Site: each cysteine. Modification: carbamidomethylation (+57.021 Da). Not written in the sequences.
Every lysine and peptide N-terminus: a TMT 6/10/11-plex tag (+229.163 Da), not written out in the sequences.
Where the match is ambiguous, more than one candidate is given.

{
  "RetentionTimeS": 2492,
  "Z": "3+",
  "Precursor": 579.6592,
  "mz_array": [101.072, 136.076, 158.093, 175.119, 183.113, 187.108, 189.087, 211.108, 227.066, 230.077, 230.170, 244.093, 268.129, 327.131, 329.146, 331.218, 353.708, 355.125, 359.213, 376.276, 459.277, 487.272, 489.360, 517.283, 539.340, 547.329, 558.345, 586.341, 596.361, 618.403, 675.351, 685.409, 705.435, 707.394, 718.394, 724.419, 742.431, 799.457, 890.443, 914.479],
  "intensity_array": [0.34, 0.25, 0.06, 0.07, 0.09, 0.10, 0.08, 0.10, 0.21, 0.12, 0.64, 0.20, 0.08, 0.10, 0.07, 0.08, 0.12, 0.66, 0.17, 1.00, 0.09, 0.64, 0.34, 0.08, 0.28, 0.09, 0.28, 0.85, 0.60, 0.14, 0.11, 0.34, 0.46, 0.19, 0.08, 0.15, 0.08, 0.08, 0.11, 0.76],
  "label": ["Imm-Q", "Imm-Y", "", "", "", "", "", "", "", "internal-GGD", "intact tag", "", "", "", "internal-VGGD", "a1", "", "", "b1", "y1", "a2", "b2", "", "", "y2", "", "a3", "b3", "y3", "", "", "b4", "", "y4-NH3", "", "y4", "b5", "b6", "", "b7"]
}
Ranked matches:
1. EQVVGGDVQGYK (prob. 99%)
Elemental formula: C71[13C]8H127N17[15N]2O24; Calculated mass: 1735.9510 Da; Cleavages seen: 11 of 11; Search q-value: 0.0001; Source protein: Xin actin-binding repeat-containing protein 1 (Xirp1, O70373); Measured neutral mass: 1735.956 Da; Order not fixed by the main ion series: none

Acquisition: Sample species: Mus musculus. Recorded for this sample: material: skeletal muscle. Proteolysis was carried out with trypsin. Acquisition instrument: Q Exactive HF.